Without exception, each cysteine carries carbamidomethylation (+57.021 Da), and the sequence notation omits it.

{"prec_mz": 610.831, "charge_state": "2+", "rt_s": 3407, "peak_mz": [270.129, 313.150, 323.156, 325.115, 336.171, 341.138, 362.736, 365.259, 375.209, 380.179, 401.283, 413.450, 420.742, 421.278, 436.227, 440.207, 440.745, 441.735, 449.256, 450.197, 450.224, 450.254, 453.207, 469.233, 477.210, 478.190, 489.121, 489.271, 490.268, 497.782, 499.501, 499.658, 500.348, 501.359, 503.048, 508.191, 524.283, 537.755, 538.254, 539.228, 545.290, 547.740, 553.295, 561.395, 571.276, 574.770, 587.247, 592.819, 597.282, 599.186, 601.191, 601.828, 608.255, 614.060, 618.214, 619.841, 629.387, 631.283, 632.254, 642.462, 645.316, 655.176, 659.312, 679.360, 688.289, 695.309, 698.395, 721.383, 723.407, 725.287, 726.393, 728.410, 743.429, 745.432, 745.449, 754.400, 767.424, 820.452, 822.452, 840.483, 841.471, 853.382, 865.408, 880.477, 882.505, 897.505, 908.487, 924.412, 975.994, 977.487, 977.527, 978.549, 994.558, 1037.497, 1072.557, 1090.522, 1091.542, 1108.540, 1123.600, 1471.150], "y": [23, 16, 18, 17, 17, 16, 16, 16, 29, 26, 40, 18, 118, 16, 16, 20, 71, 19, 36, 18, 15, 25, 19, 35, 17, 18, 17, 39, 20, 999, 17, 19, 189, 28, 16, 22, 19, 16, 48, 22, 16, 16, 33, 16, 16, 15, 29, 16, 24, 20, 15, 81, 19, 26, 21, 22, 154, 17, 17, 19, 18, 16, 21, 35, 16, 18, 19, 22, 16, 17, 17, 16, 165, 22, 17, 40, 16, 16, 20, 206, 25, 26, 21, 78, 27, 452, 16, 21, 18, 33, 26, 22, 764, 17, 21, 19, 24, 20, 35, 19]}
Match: PEPGPNEVLLR (high)
Matched intensity: 68%
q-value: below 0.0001
Observed mass: 1219.647 Da
Peptide ends: one end was not made by the enzyme
Fragment annotation:
401.283  y3
420.742  y7²⁺
440.207  int PNEV
440.745  y8-NH3²⁺
449.256  y8²⁺
489.271  y9-NH3²⁺
497.782  y9²⁺
500.348  y4
553.295  y10-H2O²⁺
601.828  precursor-H2O²⁺
629.387  y5
743.429  y6
840.483  y7
880.477  y8-NH3
897.505  y8
977.527  y9-NH3
994.558  y9
1123.600  y10

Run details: enzyme=trypsin. Acquisition was done on timsTOF Pro.